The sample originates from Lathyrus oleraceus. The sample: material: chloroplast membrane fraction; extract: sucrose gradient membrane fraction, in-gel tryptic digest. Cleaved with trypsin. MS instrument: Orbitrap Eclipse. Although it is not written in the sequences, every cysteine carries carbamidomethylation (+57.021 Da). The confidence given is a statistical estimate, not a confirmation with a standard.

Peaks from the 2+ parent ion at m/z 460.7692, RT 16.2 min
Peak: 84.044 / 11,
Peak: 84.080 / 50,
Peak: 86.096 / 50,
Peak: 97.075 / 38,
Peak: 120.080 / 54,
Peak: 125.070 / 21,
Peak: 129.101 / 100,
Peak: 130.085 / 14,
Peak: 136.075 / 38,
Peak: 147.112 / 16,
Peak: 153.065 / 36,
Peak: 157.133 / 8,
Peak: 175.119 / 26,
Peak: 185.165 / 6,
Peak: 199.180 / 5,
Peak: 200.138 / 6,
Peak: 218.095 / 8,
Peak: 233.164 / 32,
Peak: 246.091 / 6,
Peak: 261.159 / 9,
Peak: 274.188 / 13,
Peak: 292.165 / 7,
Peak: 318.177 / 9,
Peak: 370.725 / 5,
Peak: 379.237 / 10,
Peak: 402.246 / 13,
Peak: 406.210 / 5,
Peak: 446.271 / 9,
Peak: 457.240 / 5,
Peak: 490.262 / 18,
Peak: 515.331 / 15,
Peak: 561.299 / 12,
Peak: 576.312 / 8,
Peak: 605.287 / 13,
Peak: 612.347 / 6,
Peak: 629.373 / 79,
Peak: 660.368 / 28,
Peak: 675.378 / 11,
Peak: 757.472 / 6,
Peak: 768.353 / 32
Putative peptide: YKNIINR (85%)
Elemental formula: C41H69N13O11 | Error: -0.1 ppm | Explained intensity: 37% | Backbone bonds with an ion: 5 of 6 | Measured neutral mass: 919.524 Da | Order not fixed by the main ion series: I5-N6
Fragment ions:
Peak: 84.044 / 11 <unassigned>,
Peak: 84.080 / 50 <imm(K-17)>,
Peak: 86.096 / 50 <imm(L/I)>,
Peak: 97.075 / 38 <unassigned>,
Peak: 120.080 / 54 <unassigned>,
Peak: 125.070 / 21 <unassigned>,
Peak: 129.101 / 100 <unassigned>,
Peak: 130.085 / 14 <unassigned>,
Peak: 136.075 / 38 <imm(Y)>,
Peak: 147.112 / 16 <unassigned>,
Peak: 153.065 / 36 <unassigned>,
Peak: 157.133 / 8 <unassigned>,
Peak: 175.119 / 26 <y1>,
Peak: 185.165 / 6 <unassigned>,
Peak: 199.180 / 5 <unassigned>,
Peak: 200.138 / 6 <unassigned>,
Peak: 218.095 / 8 <unassigned>,
Peak: 233.164 / 32 <unassigned>,
Peak: 246.091 / 6 <unassigned>,
Peak: 261.159 / 9 <unassigned>,
Peak: 274.188 / 13 <unassigned>,
Peak: 292.165 / 7 <b2>,
Peak: 318.177 / 9 <unassigned>,
Peak: 370.725 / 5 <y6-17^2+>,
Peak: 379.237 / 10 <y6^2+>,
Peak: 402.246 / 13 <y3>,
Peak: 406.210 / 5 <b3>,
Peak: 446.271 / 9 <unassigned>,
Peak: 457.240 / 5 <unassigned>,
Peak: 490.262 / 18 <unassigned>,
Peak: 515.331 / 15 <y4>,
Peak: 561.299 / 12 <unassigned>,
Peak: 576.312 / 8 <unassigned>,
Peak: 605.287 / 13 <unassigned>,
Peak: 612.347 / 6 <y5-17>,
Peak: 629.373 / 79 <y5>,
Peak: 660.368 / 28 <unassigned>,
Peak: 675.378 / 11 <unassigned>,
Peak: 757.472 / 6 <y6>,
Peak: 768.353 / 32 <unassigned>